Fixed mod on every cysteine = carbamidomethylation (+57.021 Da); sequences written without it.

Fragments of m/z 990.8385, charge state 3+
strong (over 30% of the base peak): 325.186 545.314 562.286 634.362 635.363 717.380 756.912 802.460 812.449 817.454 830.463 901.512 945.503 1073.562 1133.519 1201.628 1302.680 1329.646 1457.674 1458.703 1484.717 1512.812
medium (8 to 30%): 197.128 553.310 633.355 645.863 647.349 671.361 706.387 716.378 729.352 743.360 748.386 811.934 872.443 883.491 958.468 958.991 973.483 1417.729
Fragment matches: 325.186 internal PVQ; 647.349 y5; 729.352 b7; 748.386 y13-NH3²⁺; 756.912 y13²⁺; 811.934 y14-H2O²⁺; 817.454 y7; 945.503 y8; 1073.562 y9; 1133.519 b10; 1201.628 y10; 1302.680 y11; 1329.646 b12; 1457.674 b13; 1512.812 y13
Suggested sequence: SKNPSTNFQEPVQPLTQQQVAQMQLK with an M+1 precursor, 50%; alternatively SKNPSTNFQEPVQ(+0.98)PLTQQQVAQMQLK, 40%
A deamidated peptide is hard to tell from a heavier isotope of the unmodified one.
Species: Homo sapiens

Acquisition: Taxon: Homo sapiens. Experimental condition: material: cell lysate tryptic digest; method: 1D RP UHPLC-MS/MS, 240 min gradient. The data were collected using HCD fragmentation.